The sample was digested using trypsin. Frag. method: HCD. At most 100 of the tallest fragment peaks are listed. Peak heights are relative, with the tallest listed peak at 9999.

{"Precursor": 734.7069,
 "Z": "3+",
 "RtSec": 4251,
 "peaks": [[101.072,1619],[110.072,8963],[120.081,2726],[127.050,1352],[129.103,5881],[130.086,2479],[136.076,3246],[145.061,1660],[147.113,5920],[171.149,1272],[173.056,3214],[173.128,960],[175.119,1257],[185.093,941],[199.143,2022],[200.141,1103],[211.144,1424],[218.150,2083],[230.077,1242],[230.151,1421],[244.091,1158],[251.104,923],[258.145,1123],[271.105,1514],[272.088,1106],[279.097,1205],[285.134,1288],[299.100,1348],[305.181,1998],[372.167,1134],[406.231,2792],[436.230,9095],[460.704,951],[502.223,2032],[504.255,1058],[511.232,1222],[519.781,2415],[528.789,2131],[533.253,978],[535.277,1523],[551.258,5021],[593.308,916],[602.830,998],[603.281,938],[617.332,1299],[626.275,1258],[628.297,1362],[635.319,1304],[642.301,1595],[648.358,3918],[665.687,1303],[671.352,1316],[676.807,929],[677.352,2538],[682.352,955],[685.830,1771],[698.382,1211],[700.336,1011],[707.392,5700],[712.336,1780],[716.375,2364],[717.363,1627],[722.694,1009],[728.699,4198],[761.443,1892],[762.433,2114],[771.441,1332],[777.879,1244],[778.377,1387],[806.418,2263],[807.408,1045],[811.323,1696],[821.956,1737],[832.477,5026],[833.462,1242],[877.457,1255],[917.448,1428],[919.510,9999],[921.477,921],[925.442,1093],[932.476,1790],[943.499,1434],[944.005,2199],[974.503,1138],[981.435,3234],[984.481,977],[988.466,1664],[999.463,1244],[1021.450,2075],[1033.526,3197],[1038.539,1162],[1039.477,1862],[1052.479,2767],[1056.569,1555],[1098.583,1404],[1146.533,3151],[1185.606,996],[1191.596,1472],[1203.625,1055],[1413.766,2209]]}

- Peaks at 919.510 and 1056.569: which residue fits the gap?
  Here the gap is 137.059, a match for histidine (H) with its residue mass of 137.059.

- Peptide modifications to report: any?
  Modifications to report: none.

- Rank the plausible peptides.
  GDGSDQTKPLFHSAILETSAK
Confidence: 99%

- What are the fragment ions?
  101.072  imm Q
110.072  imm H
120.081  imm F
129.103  y1-H2O
130.086  y1-NH3
145.061  a2
147.113  y1
173.056  b2
200.141  y2-H2O
211.144  int(PL)
218.150  y2
230.077  b3
230.151  int(TK)
244.091  int(DQ)
285.134  int(FH)
299.100  b4-H2O
305.181  y3
372.167  int(FHS)
406.231  y4
519.781  y10-H2O++
528.789  y10++
535.277  y5
593.308  y11-H2O++
642.301  b12++
648.358  y6
676.807  b13-H2O++
677.352  y19+++
685.830  b13++
698.382  y13-H2O++
707.392  y13++
712.336  b14-H2O++
728.699  parent-H2O+++
761.443  y7
762.433  y14-H2O++
771.441  y14++
777.879  b15++
778.377  b15++ isotope
821.956  y15++
832.477  y8
919.510  y9
943.499  y17++
944.005  y17++ isotope
984.481  b19-NH3++
999.463  b10
1038.539  y10-H2O
1056.569  y10
1146.533  b11
1185.606  y11-H2O
1203.625  y11
1413.766  y13
Apparently also in the isolation window: YDSATDSLLTNGGR, 2+, precursor 735.35. Ions: y1 175.119, b2 279.097, y5 504.255, y6 617.332, y9 932.476, y10 1033.526, y12 1191.596